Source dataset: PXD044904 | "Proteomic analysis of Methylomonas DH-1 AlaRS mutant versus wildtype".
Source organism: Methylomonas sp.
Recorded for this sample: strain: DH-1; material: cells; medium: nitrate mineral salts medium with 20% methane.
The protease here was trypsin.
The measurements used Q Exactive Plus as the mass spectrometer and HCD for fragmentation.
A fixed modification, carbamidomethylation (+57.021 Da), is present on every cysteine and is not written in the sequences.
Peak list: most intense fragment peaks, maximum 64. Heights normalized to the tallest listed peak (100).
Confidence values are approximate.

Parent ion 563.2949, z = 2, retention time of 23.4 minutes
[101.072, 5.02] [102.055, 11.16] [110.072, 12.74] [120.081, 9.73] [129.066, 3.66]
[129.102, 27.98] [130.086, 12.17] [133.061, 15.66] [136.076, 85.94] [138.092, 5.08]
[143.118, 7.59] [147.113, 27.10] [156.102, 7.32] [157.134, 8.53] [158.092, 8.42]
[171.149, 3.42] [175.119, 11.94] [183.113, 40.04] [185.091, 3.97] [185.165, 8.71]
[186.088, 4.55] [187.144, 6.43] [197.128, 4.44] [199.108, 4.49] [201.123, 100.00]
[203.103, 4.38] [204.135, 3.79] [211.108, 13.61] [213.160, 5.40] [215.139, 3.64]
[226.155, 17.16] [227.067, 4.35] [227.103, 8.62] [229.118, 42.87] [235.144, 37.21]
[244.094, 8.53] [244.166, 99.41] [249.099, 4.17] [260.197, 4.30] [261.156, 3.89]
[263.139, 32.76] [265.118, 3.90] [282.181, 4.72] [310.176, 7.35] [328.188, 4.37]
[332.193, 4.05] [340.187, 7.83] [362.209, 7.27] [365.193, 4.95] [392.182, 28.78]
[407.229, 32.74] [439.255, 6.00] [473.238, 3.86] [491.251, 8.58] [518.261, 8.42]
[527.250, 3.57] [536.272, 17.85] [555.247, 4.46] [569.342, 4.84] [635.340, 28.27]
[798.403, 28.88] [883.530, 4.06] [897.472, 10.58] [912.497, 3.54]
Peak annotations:
a(1): 102.06
y(1)-H2O: 129.10
y(1)-NH3: 130.09
imm. Y: 136.08
y(1): 147.11
a(2): 201.12
b(2)-H2O: 211.11
y(2)-H2O: 226.16
b(2): 229.12
int VY-CO: 235.14
y(2): 244.17
int VY: 263.14
b(3)-H2O: 310.18
b(3): 328.19
int VVY: 362.21
int YVE: 392.18
y(3): 407.23
b(4)-H2O: 473.24
b(4): 491.25
y(4)-H2O: 518.26
y(4): 536.27
int YVEY: 555.25
y(5): 635.34
y(6): 798.40
y(7): 897.47
Match: EVVYVEYPK
Assignment confidence: 0.99
Mods: none; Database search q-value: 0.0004; Neutral mass: 1124.575 Da; Order not shown by the fragments: E1-V2